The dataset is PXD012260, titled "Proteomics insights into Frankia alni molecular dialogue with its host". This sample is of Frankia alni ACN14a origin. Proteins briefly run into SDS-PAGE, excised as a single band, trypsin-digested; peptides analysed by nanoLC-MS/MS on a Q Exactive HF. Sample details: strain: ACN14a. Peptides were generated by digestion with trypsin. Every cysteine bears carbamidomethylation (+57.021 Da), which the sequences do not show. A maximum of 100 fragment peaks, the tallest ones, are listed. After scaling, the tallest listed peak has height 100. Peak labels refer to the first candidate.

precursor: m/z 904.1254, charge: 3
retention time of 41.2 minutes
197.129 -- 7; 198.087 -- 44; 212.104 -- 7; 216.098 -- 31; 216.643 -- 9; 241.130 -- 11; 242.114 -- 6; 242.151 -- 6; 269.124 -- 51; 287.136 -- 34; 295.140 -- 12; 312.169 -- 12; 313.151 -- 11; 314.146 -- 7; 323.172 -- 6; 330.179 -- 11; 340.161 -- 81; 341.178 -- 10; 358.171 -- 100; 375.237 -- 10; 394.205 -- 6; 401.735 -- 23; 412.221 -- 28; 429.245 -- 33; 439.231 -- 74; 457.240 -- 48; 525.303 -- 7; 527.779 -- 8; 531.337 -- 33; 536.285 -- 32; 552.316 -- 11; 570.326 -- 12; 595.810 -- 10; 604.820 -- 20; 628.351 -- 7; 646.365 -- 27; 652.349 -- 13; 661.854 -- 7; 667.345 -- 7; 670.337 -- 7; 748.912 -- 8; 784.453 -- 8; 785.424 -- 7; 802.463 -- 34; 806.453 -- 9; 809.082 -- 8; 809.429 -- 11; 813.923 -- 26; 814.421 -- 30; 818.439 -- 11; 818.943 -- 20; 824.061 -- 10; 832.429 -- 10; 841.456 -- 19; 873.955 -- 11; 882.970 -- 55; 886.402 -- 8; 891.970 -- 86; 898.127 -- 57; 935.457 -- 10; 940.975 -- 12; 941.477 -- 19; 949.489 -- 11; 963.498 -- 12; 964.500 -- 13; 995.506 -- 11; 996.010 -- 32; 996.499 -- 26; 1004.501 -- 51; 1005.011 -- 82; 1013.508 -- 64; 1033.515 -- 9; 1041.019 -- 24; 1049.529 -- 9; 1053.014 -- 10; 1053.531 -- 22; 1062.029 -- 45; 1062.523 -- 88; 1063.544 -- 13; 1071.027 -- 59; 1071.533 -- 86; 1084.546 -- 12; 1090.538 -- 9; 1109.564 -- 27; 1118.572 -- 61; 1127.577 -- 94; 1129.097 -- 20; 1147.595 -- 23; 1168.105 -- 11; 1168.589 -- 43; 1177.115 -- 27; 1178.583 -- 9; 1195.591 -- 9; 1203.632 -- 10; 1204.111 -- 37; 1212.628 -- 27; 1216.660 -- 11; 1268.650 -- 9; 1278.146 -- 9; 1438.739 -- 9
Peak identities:
198.087 → b3-H2O
216.098 → b3
242.151 → AAV internal
269.124 → b4-H2O
287.136 → b4
330.179 → a5
340.161 → b5-H2O
358.171 → b5
401.735 → y6^2
429.245 → a6
439.231 → b6-H2O
457.240 → b6
527.779 → y9-NH3^2
531.337 → y4
536.285 → y9^2
552.316 → b7-H2O
570.326 → b7
595.810 → y10-H2O^2
604.820 → y10^2
628.351 → y5-H2O
646.365 → y5
652.349 → y11-H2O^2
667.345 → b8-H2O
784.453 → y6-H2O
785.424 → y6-NH3
802.463 → y6
809.429 → y15-H2O^2
818.439 → y15^2
818.943 → y15^2 isotope
832.429 → y23^3
882.970 → y16-H2O^2
891.970 → y16^2
898.127 → prec-H2O^3
940.975 → y17-NH3^2
941.477 → y17-NH3^2 isotope
949.489 → y17^2
1004.501 → y18-H2O^2
1005.011 → y18-NH3^2
1013.508 → y18^2
1062.029 → y19-H2O^2
1062.523 → y19-NH3^2
1071.027 → y19^2
1071.533 → y19^2 isotope
1090.538 → b22^2
1118.572 → y20-H2O^2
1127.577 → y20^2
1168.105 → y21-H2O^2
1168.589 → y21-NH3^2
1177.115 → y21^2
1203.632 → y22-H2O^2
1204.111 → y22-NH3^2
1212.628 → y22^2
1268.650 → b25^2
Candidates:
  GGTAAVLDQDFGSAVIHPGDRDLSRR - 0.99
Molecular formula: C114H184N38O39
Theoretical neutral mass: 2709.3583 Da
Precursor mass error: -1.4 ppm
Share of listed intensity explained: 75%
Backbone bonds with an ion: 15 of 25
Taxon: Frankia alni
Precursor neutral mass: 2709.354 Da
Order not shown by the fragments: G1-T3, G12-I16, P18-D20, L23-R25